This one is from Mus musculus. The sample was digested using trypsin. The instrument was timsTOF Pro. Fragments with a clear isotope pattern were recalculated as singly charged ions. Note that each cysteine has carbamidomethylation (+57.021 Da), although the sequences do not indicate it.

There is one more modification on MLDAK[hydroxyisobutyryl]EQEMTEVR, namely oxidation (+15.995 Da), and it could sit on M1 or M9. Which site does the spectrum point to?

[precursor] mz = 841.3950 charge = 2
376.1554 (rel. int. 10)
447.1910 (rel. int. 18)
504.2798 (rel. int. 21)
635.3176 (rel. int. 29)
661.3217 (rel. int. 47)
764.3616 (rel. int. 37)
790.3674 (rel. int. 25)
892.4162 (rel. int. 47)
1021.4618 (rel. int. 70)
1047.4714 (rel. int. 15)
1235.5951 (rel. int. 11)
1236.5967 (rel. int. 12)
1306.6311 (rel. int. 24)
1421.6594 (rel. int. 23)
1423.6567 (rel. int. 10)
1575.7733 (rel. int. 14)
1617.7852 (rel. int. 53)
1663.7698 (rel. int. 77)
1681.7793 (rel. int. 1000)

The modification is assigned to M1: M[Oxidation]LDAK[hydroxyisobutyryl]EQEMTEVR. The ions b5+ at 661.3217, y7+ at 892.4162 and y8+ at 1021.4618 fit M1 and not M9.

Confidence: 0.90
Fragment annotation:
| m/z | ion |
|---|---|
| 504.2798 | y4+ |
| 635.3176 | y5+ |
| 764.3616 | y6+ |
| 892.4162 | y7+ |
| 1021.4618 | y8+ |
| 1235.5951 | y9+ |
| 1306.6311 | y10+ |
| 1421.6594 | y11+ |
| 376.1554 | b3+ |
| 447.1910 | b4+ |
| 661.3217 | b5+ |
| 790.3674 | b6+ |
| 1047.4714 | b8+ |
| 1681.7793 | precursor+ |
| 1236.5967 | y9+ 13C |